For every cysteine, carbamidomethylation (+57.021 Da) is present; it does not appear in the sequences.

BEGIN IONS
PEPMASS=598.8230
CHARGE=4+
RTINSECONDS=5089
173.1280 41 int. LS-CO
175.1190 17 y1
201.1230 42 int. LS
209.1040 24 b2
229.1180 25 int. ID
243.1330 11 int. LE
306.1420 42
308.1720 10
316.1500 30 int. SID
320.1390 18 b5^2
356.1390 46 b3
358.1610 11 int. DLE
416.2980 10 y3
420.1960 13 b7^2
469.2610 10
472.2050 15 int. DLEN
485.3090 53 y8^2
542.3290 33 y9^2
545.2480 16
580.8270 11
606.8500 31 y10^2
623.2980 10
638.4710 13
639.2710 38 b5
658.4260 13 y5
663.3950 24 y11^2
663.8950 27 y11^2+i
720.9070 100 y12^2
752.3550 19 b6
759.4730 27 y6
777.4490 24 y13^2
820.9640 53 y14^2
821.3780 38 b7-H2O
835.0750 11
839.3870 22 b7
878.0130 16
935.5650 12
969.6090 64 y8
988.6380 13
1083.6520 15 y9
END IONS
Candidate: AHM[+15.9949]PWLSIDLENPLTEILKR 0.99
Theoretical neutral mass: 2391.2621 Da
Error: +0.4 ppm
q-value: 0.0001
Source protein: PDI family protein (TGME49_232410, A0A125YMM3)
Stretches of unproven order: A1-H2, P4-W5, P13-L14, E16-I17, L18-K19

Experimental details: The sample was sourced from Toxoplasma gondii ME49. Proteolytic enzyme: trypsin.